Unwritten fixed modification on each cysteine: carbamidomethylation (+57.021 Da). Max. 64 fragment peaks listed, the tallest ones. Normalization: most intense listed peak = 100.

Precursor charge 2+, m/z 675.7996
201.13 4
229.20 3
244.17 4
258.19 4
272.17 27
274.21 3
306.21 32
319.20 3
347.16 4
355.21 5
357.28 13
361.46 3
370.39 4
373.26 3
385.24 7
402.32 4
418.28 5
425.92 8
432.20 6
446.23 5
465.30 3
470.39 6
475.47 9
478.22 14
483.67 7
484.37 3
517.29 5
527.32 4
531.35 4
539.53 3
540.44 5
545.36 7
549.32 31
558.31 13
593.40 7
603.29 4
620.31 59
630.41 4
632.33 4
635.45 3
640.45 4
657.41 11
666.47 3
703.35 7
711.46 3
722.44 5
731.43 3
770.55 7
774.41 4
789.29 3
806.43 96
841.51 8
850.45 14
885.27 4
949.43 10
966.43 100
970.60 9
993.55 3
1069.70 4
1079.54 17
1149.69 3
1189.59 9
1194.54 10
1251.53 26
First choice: VGDLCWAAGDMR (near certain, 99%)
Molecular formula: C56H87N17O18S2
Mass error: -0.7 ppm
Share of listed intensity explained: 69%
Observed mass: 1349.585 Da
Peak annotations: y2 306.21 | y4 478.22 | y5 549.32 | y6 620.31 | y7 806.43 | y8 966.43 | y9 1079.54 | y9++ 540.44 | y10 1194.54 | y11 1251.53 | b3 272.17 | b4 385.24 | b5 545.36 | b6 731.43 | y6-NH3 603.29 | y7-NH3 789.29 | y8-NH3 949.43 | b5-H2O 527.32 | a3 244.17 | a4 357.28 | a5 517.29 | a6 703.35 | a7 774.41

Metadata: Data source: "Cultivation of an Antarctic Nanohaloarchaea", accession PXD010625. Conditions of this sample: run type: fraction series; organism: Candidatus Nanohaloarchaeum antarcticus with Halorubrum lacusprofundi (enrichment co-culture); material: cells (whole cell protein extract); extract: SDS-PAGE gel slice, in-gel trypsin digest; fraction: gel slice 95-175 kDa. The peptides come from proteins digested with trypsin. Instrument used: Orbitrap Fusion Lumos. Fragment m/z values are accurate only to about 0.5.